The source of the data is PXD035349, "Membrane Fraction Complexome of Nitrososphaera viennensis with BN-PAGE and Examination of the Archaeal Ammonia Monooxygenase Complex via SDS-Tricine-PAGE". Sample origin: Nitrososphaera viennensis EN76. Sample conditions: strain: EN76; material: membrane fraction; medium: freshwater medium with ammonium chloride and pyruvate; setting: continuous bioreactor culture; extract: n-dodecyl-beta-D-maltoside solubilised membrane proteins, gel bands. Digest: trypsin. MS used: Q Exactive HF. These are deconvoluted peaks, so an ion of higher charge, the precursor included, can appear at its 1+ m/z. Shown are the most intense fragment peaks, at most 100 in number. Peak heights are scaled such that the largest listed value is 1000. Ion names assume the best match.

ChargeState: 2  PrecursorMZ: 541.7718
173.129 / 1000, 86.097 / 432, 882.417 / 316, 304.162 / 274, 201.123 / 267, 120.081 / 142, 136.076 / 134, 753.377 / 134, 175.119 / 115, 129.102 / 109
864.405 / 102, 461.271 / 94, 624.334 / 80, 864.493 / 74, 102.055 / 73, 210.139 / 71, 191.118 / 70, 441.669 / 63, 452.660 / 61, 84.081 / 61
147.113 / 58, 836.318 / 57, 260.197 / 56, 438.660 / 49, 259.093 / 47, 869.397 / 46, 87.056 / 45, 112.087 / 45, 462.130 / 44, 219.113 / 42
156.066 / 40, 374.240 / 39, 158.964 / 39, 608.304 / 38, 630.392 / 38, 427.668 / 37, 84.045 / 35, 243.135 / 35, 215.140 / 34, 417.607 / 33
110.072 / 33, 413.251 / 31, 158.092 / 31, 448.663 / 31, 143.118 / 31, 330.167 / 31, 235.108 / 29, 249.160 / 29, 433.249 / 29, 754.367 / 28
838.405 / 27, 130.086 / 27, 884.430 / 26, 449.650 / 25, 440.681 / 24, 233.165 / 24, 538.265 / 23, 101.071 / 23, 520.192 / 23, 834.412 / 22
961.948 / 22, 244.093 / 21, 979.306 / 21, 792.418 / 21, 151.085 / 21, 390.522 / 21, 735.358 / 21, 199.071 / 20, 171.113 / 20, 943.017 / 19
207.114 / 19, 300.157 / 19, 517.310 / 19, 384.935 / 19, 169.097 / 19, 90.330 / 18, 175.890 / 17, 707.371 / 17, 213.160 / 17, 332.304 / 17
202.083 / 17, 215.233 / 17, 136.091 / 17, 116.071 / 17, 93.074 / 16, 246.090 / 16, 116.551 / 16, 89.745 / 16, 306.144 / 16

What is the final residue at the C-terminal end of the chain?
K = lysine.

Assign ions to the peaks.
imm. E-H2O	84.045
imm. K-NH3	84.081
imm. L/I	86.097
imm. N	87.056
imm. E	102.055
y1-H2O	129.102
y1-NH3	130.086
imm. Y	136.076
y1	147.113
a2	173.129
b2	201.123
internal SN	202.083
internal LE-CO	215.140
internal LE	243.135
internal EE	259.093
y2	260.197
y5-NH3(2+)	304.162
b3	330.167
y3	374.240
y4	461.271
y5	624.334
y6	753.377
y7-H2O	864.405
y7	882.417

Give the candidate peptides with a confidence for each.
1. SLEEYSNLK, confident, 99%

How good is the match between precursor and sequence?
Since the calculated m/z is 541.7719, the error works out to -0.1 ppm.